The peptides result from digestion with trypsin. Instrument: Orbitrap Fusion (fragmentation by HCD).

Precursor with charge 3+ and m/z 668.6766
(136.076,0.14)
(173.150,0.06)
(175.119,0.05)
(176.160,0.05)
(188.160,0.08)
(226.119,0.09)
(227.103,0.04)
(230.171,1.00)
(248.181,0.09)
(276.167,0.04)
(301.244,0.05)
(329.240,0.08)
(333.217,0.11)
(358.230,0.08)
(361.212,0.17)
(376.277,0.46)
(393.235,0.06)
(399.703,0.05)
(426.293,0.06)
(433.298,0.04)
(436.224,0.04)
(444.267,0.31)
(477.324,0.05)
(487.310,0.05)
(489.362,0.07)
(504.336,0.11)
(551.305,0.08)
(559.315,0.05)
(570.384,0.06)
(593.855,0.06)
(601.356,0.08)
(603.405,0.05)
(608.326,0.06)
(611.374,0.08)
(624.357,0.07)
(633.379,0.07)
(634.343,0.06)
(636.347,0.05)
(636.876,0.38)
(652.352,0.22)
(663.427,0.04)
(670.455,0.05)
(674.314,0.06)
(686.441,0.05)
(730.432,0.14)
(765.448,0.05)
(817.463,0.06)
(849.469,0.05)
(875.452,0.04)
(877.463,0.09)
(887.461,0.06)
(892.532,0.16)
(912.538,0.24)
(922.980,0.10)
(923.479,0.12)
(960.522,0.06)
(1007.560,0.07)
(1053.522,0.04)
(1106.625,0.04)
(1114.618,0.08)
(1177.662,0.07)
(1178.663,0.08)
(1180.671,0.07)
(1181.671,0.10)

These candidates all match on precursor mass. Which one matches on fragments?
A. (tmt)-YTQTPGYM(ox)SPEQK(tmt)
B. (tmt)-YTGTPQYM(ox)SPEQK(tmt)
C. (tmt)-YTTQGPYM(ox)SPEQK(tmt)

(tmt)-YTGTPQYM(ox)SPEQK(tmt) (B). How many b and y ions match? 7 for A, 9 for B and 7 for C.

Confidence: 0.99
Fragment annotation: 230.171 intact tag | 376.277 y1 | 652.352 b4 | 730.432 y4 | 136.076 imm(Y) | 504.336 y2 | 877.463 b6 | 551.305 b3 | 633.379 y3 | 624.357 a4 | 817.463 y5 | 634.343 b4-H2O | 393.235 b1 | 849.469 a6 | 487.310 y2-NH3